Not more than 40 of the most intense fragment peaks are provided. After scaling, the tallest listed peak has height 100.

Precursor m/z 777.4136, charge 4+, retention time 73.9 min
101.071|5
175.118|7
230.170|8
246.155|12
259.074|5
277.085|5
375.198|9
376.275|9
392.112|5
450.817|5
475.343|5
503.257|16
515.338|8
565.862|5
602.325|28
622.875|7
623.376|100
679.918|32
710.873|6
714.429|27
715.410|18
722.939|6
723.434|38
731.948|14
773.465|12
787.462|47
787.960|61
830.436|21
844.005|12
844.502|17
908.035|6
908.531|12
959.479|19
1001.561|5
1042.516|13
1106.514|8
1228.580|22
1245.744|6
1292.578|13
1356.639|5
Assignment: (+229.16)-K(+229.16)K(+72.02)LETDISQIQGEM(+15.99)EDIVQEAR
Estimated confidence: 65%
Assigned peaks: 623.376 b6++ | 787.960 b9++ iso1 | 787.462 b9++ | 723.434 b8++ | 679.918 b7++ | 602.325 y5 | 714.429 b8-H2O++ | 1228.580 y11-CH4SO | 830.436 y7 | 959.479 y8 | 715.410 y6 | 844.502 b10++ iso1 | 503.257 y4 | 1292.578 y11 | 1042.516 y9-CH4SO | 246.155 y2 | 908.531 b11++ iso1 | 844.005 b10++ | 375.198 y3 | 515.338 b4++ | 1106.514 y9 | 230.170 tag ion | 175.118 y1 | 1245.744 b6 | 908.035 b11++ | 101.071 immonium Q | 450.817 b3++ | 565.862 b5++ | 277.085 internal EM(+15.99) | 259.074 internal EM(+15.99)-H2O | 392.112 internal M(+15.99)ED | 1356.639 y12-CH4SO

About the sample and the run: Taxon: Mus musculus. Proteins were proteolysed with trypsin. Mass spectrometer used: Orbitrap Fusion Lumos.